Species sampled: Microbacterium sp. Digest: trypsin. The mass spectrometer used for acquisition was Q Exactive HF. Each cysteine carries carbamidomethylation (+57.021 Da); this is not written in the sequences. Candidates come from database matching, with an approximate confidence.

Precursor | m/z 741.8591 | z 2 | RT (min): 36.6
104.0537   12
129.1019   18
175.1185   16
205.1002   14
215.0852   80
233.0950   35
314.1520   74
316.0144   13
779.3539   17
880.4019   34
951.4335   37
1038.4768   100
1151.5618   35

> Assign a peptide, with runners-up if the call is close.
MTVLSATTEGDTTR
Est. probability: 0.99

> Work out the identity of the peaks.
Imm-M: 104.0537
y1: 175.1185
a2: 205.1002
b2-H2O: 215.0852
b2: 233.0950
b3-H2O: 314.1520
y7: 779.3539
y8: 880.4019
y9: 951.4335
y10: 1038.4768
y11: 1151.5618

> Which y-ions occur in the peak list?
y1, y7, y8, y9, y10 and y11.